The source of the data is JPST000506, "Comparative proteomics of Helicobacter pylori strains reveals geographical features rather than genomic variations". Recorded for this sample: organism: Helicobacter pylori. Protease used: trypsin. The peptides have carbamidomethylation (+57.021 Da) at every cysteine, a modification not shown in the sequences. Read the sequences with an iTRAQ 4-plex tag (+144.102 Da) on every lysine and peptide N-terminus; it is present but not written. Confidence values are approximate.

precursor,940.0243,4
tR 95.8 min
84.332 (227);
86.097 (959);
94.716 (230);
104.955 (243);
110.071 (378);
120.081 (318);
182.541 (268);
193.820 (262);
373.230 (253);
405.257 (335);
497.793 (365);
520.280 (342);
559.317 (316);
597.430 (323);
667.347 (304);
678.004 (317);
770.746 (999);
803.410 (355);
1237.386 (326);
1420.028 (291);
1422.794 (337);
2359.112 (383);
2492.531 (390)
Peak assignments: 405.257: y2 +NK; 520.280: y3 +D; 667.347: y4 +F; 559.317: b4; 497.793: b6^2 +YK; 770.746: b17^3; 86.097: Imm-L/I; 110.071: Imm-H; 120.081: Imm-F
Assignment: SIVDYKPNLDLLEQQHQLIQEALIFDNK
Assignment confidence: 60%